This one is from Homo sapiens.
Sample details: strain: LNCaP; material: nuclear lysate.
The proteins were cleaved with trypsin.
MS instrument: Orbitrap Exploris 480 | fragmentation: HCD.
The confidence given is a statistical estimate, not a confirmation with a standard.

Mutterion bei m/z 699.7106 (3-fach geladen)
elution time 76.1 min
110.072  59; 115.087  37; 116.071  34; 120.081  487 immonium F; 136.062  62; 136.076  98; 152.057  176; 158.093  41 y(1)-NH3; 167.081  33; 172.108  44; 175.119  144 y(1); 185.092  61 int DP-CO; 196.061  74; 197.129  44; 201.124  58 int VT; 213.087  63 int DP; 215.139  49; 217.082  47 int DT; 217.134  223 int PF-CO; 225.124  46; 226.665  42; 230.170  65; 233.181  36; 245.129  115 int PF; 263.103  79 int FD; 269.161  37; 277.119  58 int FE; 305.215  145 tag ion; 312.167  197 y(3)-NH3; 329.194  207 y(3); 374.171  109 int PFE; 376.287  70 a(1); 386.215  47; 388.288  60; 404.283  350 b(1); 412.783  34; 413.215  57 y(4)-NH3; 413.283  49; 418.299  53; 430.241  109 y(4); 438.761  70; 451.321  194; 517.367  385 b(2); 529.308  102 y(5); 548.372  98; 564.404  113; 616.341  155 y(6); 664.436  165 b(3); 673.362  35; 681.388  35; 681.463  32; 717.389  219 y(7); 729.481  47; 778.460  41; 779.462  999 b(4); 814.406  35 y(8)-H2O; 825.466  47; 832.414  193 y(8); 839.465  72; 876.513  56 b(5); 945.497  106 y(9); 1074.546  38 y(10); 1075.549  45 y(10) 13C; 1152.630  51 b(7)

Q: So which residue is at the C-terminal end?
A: R (arginine).

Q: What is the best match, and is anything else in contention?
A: [TMTpro]-VLFDPFELDTSVTPGR
Estimated confidence: 99%

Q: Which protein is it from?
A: Periodic tryptophan protein 2 homolog (PWP2, Q15269), residues 734 to 749.

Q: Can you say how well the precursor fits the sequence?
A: -0.7 ppm, based on a calculated m/z of 699.7111.

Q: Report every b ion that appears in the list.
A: b1, b2, b3, b4, b5 and b7.

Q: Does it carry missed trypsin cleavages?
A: Zero.